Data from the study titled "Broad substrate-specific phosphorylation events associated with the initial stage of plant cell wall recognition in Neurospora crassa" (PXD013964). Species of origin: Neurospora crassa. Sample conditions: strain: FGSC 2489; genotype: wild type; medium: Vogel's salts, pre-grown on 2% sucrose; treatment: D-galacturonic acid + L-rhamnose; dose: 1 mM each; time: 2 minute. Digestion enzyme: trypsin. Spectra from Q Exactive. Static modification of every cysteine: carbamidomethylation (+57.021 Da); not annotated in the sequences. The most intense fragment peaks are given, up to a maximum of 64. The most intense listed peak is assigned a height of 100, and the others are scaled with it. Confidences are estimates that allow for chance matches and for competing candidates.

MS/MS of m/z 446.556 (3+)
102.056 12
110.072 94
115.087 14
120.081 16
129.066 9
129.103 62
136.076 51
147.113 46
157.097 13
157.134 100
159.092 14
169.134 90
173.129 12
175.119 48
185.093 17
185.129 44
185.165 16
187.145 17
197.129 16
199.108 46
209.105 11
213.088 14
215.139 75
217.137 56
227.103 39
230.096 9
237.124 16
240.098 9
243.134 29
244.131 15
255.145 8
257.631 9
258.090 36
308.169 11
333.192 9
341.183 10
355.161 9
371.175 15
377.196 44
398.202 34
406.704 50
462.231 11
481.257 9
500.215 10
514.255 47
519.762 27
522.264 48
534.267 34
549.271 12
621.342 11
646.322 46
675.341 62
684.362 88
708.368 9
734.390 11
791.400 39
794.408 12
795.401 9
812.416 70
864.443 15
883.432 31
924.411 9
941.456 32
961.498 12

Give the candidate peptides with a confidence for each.
LADPEQGLHMAR (very likely, 90%)

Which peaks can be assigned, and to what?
{"175.12": "y1", "377.20": "y3", "514.26": "y4", "257.63": "y4^2", "684.36": "y6", "812.42": "y7", "941.46": "y8", "519.76": "y9^2", "185.13": "b2", "795.40": "y7-NH3", "398.20": "y7-NH3^2", "462.23": "y8-H2O^2", "157.13": "a2", "308.17": "int GLH", "355.16": "int PEQ", "102.06": "imm. E", "110.07": "imm. H"}

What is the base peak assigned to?
Ion: a2. m/z: 157.134. Corresponds to the first 2 residues (LA), charge 1+, minus CO.

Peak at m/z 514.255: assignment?
m/z 514.255 is assigned as y4, that is, the last 4 residues (HMAR), charge 1+.